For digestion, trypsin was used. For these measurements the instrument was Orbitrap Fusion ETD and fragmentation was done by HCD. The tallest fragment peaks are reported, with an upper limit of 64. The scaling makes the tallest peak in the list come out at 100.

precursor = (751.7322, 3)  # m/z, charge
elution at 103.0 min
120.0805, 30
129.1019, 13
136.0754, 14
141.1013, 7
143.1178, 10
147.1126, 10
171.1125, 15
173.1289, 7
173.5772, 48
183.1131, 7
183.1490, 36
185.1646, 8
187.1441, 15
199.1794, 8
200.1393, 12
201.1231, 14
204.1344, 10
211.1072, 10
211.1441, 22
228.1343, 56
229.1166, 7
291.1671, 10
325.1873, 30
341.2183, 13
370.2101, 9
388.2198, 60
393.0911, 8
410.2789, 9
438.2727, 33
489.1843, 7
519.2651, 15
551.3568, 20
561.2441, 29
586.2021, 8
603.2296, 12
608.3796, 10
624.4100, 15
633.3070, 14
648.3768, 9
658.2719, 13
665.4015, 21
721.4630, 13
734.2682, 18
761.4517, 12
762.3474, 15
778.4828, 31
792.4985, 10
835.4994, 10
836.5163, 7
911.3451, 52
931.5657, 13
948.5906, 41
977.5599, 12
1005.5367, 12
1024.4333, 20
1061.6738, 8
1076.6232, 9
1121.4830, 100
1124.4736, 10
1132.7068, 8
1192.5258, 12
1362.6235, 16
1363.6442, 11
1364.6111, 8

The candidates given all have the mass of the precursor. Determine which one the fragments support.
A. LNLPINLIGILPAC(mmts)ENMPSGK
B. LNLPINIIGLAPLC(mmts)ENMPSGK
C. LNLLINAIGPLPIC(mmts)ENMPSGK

Answer: B
Matched b and y fragment ions: 18 for A, 22 for B and 14 for C.

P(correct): 0.99
Labelled peaks: 129.1019 is y1-H2O; 143.1178 is int. IG-CO; 147.1126 is y1; 171.1125 is int. IG; 183.1490 is int. LP-CO; 200.1393 is a2; 204.1344 is y2; 211.1072 is b2-NH3; 211.1441 is int. LP; 228.1343 is b2; 291.1671 is y3; 325.1873 is int. NLP; 341.2183 is b3; 370.2101 is y4-H2O; 388.2198 is y4; 393.0911 is int. C(mmts)EN; 410.2789 is a4; 438.2727 is b4; 489.1843 is int. PLC(mmts)E; 519.2651 is y5; 551.3568 is b5; 561.2441 is y10++; 603.2296 is int. PLC(mmts)EN; 608.3796 is int. PINIIG; 633.3070 is y6; 648.3768 is b6-NH3; 665.4015 is b6; 734.2682 is int. PLC(mmts)ENM; 761.4517 is b7-NH3; 762.3474 is y7; 778.4828 is b7; 911.3451 is y8; 931.5657 is b9-NH3; 948.5906 is b9; 1024.4333 is y9; 1061.6738 is b10; 1121.4830 is y10; 1132.7068 is b11; 1192.5258 is y11; 1362.6235 is y13